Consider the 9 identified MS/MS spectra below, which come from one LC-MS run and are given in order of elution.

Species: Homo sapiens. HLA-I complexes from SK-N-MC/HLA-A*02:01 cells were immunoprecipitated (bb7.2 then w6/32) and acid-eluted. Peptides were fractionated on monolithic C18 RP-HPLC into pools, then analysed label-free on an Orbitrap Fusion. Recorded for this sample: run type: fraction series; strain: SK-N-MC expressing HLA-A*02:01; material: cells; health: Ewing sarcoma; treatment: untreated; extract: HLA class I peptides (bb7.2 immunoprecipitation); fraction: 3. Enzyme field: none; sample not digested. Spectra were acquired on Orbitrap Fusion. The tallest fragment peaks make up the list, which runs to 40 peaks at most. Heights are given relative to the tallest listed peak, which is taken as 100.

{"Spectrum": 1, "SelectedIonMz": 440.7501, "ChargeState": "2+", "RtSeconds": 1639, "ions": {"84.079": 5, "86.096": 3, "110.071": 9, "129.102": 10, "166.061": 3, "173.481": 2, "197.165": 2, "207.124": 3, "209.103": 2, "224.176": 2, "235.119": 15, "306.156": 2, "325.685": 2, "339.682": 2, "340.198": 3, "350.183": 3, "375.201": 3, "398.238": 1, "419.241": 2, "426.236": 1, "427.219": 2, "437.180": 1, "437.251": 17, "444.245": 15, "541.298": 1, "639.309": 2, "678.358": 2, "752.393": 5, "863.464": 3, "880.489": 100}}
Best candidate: KLSDPHAI - confident, 99%
Modifications: none
Elemental formula: C39H65N11O12
Precursor mass error: +4.8 ppm
Bonds covered: 6 of 7
Organism: Homo sapiens
Observed mass: 879.486 Da
Matched peaks: 86.10 -> imm(L/I), 110.07 -> imm(H), 224.18 -> b2-H2O, 306.16 -> internal PHA, 339.68 -> b6 2+, 340.20 -> y3, 375.20 -> b7 2+, 419.24 -> y4-H2O, 426.24 -> b4-H2O, 427.22 -> b4-NH3, 437.18 -> internal SDPH, 437.25 -> y4, 444.25 -> b4, 541.30 -> b5, 639.31 -> y6, 678.36 -> b6, 752.39 -> y7, 880.49 -> parent

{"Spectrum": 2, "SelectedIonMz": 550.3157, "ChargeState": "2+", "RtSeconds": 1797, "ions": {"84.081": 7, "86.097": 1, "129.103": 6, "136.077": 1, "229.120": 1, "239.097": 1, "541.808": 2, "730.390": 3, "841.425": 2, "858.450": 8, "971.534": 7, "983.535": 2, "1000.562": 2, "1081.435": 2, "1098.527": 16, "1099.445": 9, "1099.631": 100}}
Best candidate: KLQNIRDNV - probable, 90%
Modifications: none
Elemental formula: C46H82N16O15
Precursor mass error: +2.1 ppm
Bonds covered: 3 of 8
Organism: Homo sapiens
Observed mass: 1098.617 Da
Matched peaks: 84.08 -> imm(K-NH3), 86.10 -> imm(L/I), 541.81 -> parent-NH3 2+, 730.39 -> y6, 841.43 -> y7-NH3, 858.45 -> y7, 971.53 -> y8

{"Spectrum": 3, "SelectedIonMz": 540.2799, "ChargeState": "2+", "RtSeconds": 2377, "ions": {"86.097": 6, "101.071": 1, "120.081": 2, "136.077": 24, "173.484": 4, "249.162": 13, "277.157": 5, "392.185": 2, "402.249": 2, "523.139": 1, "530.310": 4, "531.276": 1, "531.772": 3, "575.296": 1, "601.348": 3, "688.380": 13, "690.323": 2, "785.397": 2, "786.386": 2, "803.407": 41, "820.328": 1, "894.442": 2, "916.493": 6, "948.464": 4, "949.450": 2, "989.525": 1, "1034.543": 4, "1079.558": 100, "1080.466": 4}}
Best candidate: YLDSAQRNL - confident, 99%
Modifications: none
Elemental formula: C46H74N14O16
Precursor mass error: +4.2 ppm
Bonds covered: 7 of 8
Organism: Homo sapiens
Observed mass: 1078.545 Da
Matched peaks: 86.10 -> imm(L/I), 101.07 -> imm(Q), 136.08 -> imm(Y), 249.16 -> a2, 277.16 -> b2, 392.19 -> b3, 402.25 -> y3, 530.31 -> y4, 531.28 -> parent-H2O 2+, 531.77 -> parent-NH3 2+, 601.35 -> y5, 688.38 -> y6, 785.40 -> y7-H2O, 786.39 -> y7-NH3, 803.41 -> y7, 916.49 -> y8, 948.46 -> b8, 1079.56 -> parent

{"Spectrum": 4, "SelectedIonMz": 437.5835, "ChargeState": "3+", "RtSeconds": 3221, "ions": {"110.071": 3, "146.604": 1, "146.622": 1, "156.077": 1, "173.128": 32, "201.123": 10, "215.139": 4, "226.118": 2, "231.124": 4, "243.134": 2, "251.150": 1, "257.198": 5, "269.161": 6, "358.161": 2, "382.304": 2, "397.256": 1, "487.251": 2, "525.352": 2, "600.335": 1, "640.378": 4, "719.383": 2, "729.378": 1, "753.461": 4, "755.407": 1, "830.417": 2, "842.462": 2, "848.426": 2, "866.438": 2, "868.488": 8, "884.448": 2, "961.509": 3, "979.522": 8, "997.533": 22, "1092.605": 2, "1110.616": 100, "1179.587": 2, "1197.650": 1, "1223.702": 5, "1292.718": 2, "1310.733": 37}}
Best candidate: SLIEDIDKKHL - confident, 99%
Modifications: none
Elemental formula: C58H99N15O19
Precursor mass error: +3.4 ppm
Bonds covered: 9 of 10
Organism: Homo sapiens
Observed mass: 1309.729 Da
Matched peaks: 110.07 -> imm(H), 173.13 -> a2, 201.12 -> b2, 215.14 -> internal IE-CO, 243.13 -> internal IE, 251.15 -> y2-H2O, 257.20 -> internal KK, 269.16 -> y2, 358.16 -> internal IED, 397.26 -> y3, 525.35 -> y4, 640.38 -> y5, 753.46 -> y6, 868.49 -> y7, 979.52 -> y8-H2O, 997.53 -> y8, 1092.61 -> y9-H2O, 1110.62 -> y9, 1223.70 -> y10, 1310.73 -> parent

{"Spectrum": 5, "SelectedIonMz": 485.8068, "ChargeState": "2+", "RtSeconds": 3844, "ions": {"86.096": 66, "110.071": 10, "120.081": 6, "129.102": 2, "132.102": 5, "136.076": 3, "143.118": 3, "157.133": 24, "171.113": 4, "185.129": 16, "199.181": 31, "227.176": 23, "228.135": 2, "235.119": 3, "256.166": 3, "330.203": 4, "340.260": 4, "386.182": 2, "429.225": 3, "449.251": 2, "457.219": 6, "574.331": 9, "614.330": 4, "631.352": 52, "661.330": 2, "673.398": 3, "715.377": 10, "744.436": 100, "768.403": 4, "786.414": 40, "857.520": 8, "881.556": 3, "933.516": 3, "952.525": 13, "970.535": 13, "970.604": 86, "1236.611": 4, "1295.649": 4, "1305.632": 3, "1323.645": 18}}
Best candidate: LLLGGLRASA - confident, 99%
Modifications: none
Elemental formula: C43H79N13O12
Precursor mass error: +2.0 ppm
Bonds covered: 5 of 9
Organism: Homo sapiens
Observed mass: 969.599 Da
Matched peaks: 86.10 -> imm(L/I), 143.12 -> internal LG-CO, 171.11 -> internal LG, 199.18 -> a2, 227.18 -> b2, 228.14 -> internal LGG, 340.26 -> b3, 574.33 -> y6, 614.33 -> y7-NH3, 631.35 -> y7, 744.44 -> y8, 857.52 -> y9, 881.56 -> b9, 970.60 -> parent

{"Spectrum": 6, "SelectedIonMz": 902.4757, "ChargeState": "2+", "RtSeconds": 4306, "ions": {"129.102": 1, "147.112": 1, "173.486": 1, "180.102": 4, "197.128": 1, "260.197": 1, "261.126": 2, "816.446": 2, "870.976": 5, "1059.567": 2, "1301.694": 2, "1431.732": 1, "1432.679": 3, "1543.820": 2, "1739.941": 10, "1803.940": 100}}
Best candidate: LM(ox)LEELDKAQEDILK - probable, 90%
Modifications: oxidation on M2
Elemental formula: C78H134N18O28S
Precursor mass error: +1.8 ppm
Bonds covered: 6 of 14
Organism: Homo sapiens
Observed mass: 1802.937 Da
Matched peaks: 129.10 -> y1-H2O, 147.11 -> y1, 197.13 -> b2-CH4SO, 260.20 -> y2, 261.13 -> b2, 816.45 -> y7, 1059.57 -> y9, 1301.69 -> y11, 1543.82 -> y13, 1803.94 -> parent

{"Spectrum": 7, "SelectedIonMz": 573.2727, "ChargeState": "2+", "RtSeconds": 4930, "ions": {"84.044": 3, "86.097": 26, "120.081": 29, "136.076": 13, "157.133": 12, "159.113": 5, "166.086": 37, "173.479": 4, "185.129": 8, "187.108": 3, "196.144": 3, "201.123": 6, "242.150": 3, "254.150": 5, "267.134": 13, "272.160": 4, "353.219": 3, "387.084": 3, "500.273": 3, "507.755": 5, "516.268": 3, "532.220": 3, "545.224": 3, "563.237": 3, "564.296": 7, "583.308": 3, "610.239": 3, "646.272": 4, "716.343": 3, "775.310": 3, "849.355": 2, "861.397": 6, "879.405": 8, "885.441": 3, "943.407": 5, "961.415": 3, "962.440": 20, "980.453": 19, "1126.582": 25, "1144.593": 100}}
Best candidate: ALSVETDYTF - confident, 99%
Modifications: none
Elemental formula: C52H76N10O19
Precursor mass error: +1.8 ppm
Bonds covered: 8 of 9
Observed mass: 1144.531 Da
Matched peaks: 84.04 -> imm(E-H2O), 86.10 -> imm(L/I), 120.08 -> imm(F), 136.08 -> imm(Y), 157.13 -> a2, 159.11 -> internal SV-CO, 166.09 -> y1, 185.13 -> b2, 187.11 -> internal SV, 201.12 -> internal LS, 254.15 -> b3-H2O, 267.13 -> y2, 272.16 -> b3, 353.22 -> b4-H2O, 500.27 -> b5, 545.22 -> y4, 583.31 -> b6-H2O, 646.27 -> y5, 716.34 -> b7, 775.31 -> y6, 861.40 -> b8-H2O, 879.41 -> b8, 943.41 -> y8-H2O, 961.42 -> y8, 962.44 -> b9-H2O, 980.45 -> b9

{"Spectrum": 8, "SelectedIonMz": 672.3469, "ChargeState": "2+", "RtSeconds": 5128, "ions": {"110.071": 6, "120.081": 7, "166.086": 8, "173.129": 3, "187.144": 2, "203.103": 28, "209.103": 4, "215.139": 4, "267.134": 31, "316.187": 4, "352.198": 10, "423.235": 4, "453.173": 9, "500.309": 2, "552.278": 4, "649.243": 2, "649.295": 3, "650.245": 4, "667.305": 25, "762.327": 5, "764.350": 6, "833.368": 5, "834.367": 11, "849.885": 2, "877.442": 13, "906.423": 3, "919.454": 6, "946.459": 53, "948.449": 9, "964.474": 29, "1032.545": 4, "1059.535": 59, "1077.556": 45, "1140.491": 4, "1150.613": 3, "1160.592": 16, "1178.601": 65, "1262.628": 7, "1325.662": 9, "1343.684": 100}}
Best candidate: TLHAEDPLSITF - confident, 99%
Modifications: none
Elemental formula: C61H94N14O20
Precursor mass error: +1.8 ppm
Bonds covered: 10 of 11
Organism: Homo sapiens
Observed mass: 1342.679 Da
Matched peaks: 110.07 -> imm(H), 120.08 -> imm(F), 166.09 -> y1, 187.14 -> a2, 209.10 -> internal HA, 215.14 -> b2, 267.13 -> y2, 352.20 -> b3, 423.24 -> b4, 453.17 -> internal HAED, 552.28 -> b5, 649.30 -> b6-H2O, 667.31 -> b6, 764.35 -> b7, 877.44 -> b8, 946.46 -> b9-H2O, 964.47 -> b9, 1077.56 -> b10, 1150.61 -> a11, 1160.59 -> b11-H2O, 1178.60 -> b11, 1343.68 -> parent

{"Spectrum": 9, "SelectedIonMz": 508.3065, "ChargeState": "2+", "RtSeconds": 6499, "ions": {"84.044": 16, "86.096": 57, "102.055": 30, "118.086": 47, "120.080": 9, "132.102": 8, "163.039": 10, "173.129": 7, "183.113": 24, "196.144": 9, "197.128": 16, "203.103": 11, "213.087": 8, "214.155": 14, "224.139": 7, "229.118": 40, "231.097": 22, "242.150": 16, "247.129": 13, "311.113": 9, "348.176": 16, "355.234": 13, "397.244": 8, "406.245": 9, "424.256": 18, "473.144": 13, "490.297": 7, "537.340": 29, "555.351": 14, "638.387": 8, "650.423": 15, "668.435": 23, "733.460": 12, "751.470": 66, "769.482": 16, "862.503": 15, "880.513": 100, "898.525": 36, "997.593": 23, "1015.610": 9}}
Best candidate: QLLSILTEV - confident, 99%
Modifications: none
Elemental formula: C46H82N10O15
Precursor mass error: +2.3 ppm
Bonds covered: 6 of 8
Organism: Homo sapiens
Observed mass: 1014.598 Da
Matched peaks: 84.04 -> imm(E-H2O), 86.10 -> imm(L/I), 102.06 -> imm(E), 118.09 -> y1, 203.10 -> internal TE-CO, 213.09 -> internal TE-H2O, 214.16 -> a2, 224.14 -> b2-H2O, 229.12 -> y2-H2O, 231.10 -> internal TE, 242.15 -> b2, 247.13 -> y2, 348.18 -> y3, 355.23 -> b3, 424.26 -> b4-H2O, 537.34 -> b5-H2O, 555.35 -> b5, 650.42 -> b6-H2O, 668.44 -> b6, 751.47 -> b7-H2O, 769.48 -> b7, 880.51 -> b8-H2O, 898.53 -> b8, 1015.61 -> parent